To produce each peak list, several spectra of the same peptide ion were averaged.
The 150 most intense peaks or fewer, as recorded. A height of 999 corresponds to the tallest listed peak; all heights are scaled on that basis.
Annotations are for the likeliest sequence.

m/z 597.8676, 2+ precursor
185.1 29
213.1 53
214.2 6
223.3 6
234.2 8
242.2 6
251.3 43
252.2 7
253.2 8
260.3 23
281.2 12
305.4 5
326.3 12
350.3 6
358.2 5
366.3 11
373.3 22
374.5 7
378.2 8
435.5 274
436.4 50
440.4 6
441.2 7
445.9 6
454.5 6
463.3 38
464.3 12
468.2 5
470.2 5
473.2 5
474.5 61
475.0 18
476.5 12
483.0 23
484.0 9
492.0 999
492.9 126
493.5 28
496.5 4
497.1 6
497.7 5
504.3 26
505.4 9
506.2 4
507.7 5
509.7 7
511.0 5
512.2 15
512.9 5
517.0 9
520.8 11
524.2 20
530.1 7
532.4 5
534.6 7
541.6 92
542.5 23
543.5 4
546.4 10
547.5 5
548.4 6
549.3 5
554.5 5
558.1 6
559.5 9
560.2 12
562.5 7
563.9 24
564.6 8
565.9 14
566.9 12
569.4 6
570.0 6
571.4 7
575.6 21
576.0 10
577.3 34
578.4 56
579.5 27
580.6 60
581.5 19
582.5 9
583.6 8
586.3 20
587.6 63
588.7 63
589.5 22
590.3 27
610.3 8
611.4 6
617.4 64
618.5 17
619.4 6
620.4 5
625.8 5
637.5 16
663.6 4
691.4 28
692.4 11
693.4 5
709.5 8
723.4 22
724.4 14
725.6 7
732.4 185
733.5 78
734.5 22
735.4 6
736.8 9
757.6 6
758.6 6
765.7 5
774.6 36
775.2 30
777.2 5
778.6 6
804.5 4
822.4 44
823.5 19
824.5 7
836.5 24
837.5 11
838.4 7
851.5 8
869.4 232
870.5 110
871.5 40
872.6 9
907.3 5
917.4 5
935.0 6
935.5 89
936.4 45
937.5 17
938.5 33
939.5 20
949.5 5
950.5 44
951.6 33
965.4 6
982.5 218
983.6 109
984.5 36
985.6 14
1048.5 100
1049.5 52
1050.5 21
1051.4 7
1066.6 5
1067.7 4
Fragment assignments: 185.1 a(2) | 213.1 b(2) | 373.3 y(3) | 435.5 y(7)^2 | 463.3 b(4) | 464.3 b(4) M+1 | 492.0 y(8)^2 | 504.3 y(4) | 505.4 y(4) M+1 | 541.6 y(9)^2 | 578.4 b(5) | 579.5 b(5) M+1 | 617.4 y(5) | 618.5 y(5) M+1 | 691.4 b(6) | 692.4 b(6) M+1 | 732.4 y(6) | 733.5 y(6) M+1 | 822.4 b(7) | 823.5 b(7) M+1 | 869.4 y(7) | 870.5 y(7) M+1 | 935.5 b(8) | 936.4 b(8) M+1 | 982.5 y(8) | 983.6 y(8) M+1 | 1048.5 b(9) | 1049.5 b(9) M+1
Peptide call: LVLHDIMLLK
Estimated probability: 99%
Modified residues: none; Elemental formula: C56H99N13O13S; Monoisotopic mass: 1193.7206 Da; Intensity explained: 63%; Cleavages seen: 9 of 9; Order not fixed by the main ion series: none

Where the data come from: Sample from Rattus norvegicus. Ions fragmented via CID. Fragments were measured at unit resolution, so match them within 0.5 m/z.